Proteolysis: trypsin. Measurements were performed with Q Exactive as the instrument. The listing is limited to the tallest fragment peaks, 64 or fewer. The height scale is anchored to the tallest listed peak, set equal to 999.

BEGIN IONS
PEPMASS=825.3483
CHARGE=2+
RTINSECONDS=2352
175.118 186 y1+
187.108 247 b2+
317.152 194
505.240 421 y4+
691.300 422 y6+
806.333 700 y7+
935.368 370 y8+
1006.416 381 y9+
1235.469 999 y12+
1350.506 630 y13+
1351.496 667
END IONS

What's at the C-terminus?
Arginine (R)

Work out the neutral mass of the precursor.
Computed: 1648.682 Da. Method: (m/z − 1.00728) × 2.

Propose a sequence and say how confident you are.
- VSLDGGDAEDADENSR (prob. 99%)

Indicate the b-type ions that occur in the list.
b2.

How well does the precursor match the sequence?
That is an error of +0.5 ppm, since the calculated m/z is 825.3479.

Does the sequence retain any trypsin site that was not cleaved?
There are none.